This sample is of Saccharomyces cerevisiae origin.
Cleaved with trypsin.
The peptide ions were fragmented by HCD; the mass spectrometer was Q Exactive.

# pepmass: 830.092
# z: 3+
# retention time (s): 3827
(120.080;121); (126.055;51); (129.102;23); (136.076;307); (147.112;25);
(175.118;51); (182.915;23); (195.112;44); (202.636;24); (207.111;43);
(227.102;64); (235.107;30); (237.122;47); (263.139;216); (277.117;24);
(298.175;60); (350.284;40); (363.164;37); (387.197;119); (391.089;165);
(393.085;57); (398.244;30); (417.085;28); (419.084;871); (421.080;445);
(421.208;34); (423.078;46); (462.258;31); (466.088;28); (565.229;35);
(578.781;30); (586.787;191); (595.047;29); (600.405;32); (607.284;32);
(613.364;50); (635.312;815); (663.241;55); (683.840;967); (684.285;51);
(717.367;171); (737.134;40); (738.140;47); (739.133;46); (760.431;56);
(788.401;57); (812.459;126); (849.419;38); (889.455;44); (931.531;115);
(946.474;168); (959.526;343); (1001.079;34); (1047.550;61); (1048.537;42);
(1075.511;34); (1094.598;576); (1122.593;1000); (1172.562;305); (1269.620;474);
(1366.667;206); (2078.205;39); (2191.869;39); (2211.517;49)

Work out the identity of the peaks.
175.118 y1 +R
717.367 y6
788.401 y7 +A
889.455 y8 +T
946.474 y9 +G
1075.511 y10 +E
1172.562 y11 +P
586.787 y11²⁺
1269.620 y12 +P
635.312 y12²⁺
1366.667 y13 +P
683.840 y13²⁺
812.459 b8
959.526 b9 +F
1122.593 b10 +Y
931.531 a9
1094.598 a10
195.112 int(PP)
227.102 int(PE)
421.208 int(PPPE)
120.080 immonium F
136.076 immonium Y

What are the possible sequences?
LGTRPSSLFYPPPEGTAPYQGPR
Match confidence: secure

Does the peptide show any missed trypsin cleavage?
The peptide contains none.